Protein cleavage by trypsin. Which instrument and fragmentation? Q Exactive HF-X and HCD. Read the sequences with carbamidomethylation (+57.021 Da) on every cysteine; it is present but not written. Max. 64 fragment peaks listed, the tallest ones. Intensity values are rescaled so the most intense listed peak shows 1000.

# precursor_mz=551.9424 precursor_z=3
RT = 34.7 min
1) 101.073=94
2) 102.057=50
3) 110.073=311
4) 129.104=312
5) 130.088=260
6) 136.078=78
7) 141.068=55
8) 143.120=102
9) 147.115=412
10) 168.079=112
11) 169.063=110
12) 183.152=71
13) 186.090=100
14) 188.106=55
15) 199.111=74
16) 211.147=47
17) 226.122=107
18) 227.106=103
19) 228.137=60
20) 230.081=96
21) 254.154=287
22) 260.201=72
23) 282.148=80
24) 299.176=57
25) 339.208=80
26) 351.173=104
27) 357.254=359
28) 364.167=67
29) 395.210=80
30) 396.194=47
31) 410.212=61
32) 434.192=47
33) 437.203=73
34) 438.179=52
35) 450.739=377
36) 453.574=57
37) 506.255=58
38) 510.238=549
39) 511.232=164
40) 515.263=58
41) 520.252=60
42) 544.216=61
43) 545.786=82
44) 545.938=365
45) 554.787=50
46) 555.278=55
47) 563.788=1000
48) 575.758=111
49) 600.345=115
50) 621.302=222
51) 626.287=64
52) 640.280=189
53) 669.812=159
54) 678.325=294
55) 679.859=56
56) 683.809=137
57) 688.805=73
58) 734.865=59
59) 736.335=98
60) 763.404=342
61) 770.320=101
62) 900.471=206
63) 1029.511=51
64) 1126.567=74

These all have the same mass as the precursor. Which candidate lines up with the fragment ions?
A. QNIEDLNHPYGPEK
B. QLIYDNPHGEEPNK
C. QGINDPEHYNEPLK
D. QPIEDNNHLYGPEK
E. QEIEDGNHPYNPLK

The answer is C. b and y ions matched in the spectrum: 1 for A, 2 for B, 16 for C, 3 for D and 3 for E.

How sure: 99%
What each peak is:
101.07  a1
102.06  imm E
110.07  imm H
129.10  y1-H2O
130.09  y1-NH3
136.08  imm Y
147.12  y1
168.08  b2-H2O
169.06  b2-NH3
183.15  internal PL-CO
186.09  b2
199.11  internal PE-CO
211.15  internal PL
227.11  internal PE
228.14  internal IN
230.08  internal ND
260.20  y2
282.15  b3-NH3
299.18  b3
357.25  y3
364.17  internal PEH
395.21  b4-H2O
396.19  b4-NH3
437.20  b8-H2O²⁺
450.74  y7²⁺
506.26  y8-H2O²⁺
510.24  b5-H2O
515.26  y8²⁺
545.94  prec-H2O³⁺
554.79  y9-H2O²⁺
555.28  y9-NH3²⁺
563.79  y9²⁺
575.76  b10-H2O²⁺
600.35  y5
621.30  y10²⁺
640.28  b11-H2O²⁺
669.81  y11-NH3²⁺
678.33  y11²⁺
688.81  b12-H2O²⁺
734.87  y12²⁺
736.34  b7-H2O
763.40  y6
770.32  internal PEHYNE
900.47  y7
1029.51  y8
1126.57  y9